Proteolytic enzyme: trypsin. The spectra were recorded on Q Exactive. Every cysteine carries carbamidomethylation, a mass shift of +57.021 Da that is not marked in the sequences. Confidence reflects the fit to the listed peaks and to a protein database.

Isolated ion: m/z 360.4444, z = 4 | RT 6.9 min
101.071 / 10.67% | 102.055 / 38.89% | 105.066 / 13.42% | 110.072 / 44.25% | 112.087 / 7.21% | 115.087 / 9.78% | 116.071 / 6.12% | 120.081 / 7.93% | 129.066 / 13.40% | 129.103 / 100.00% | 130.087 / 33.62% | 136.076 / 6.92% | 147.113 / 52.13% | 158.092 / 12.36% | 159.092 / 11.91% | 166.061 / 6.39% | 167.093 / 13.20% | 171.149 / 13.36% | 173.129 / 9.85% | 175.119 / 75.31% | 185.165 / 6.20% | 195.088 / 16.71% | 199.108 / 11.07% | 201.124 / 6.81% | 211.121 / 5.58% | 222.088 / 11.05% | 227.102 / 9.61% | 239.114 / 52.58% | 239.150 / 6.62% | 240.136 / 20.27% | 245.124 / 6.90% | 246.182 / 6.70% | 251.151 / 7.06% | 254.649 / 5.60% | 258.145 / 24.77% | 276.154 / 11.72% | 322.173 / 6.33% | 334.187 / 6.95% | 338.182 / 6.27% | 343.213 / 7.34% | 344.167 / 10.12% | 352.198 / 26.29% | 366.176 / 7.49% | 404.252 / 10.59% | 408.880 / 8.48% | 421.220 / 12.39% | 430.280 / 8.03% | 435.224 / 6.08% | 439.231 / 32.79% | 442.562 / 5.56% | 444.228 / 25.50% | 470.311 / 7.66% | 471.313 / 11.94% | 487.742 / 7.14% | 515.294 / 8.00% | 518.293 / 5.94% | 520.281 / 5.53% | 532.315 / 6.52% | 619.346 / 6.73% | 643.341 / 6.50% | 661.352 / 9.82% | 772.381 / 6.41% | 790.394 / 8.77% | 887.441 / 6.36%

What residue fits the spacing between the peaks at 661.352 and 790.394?
The difference is 129.042, which corresponds to glutamate (E), residue mass 129.043.

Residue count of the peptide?
12 residues.

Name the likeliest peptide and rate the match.
ITHLSPEEQKEK (confidence 99%)

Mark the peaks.
101.071 is immonium Q, 102.055 is immonium E, 110.072 is immonium H, 129.103 is y1-H2O, 130.087 is y1-NH3, 147.113 is y1, 258.145 is y2-H2O, 276.154 is y2, 322.173 is y5-H2O(2+), 334.187 is b3-H2O, 338.182 is internal-HLS, 352.198 is b3, 404.252 is y3, 408.880 is y10(3+), 435.224 is y7-H2O(2+), 439.231 is internal-THLS, 442.562 is y11(3+), 444.228 is y7(2+), 487.742 is y8(2+), 643.341 is y5-H2O, 661.352 is y5, 772.381 is y6-H2O, 790.394 is y6, 887.441 is y7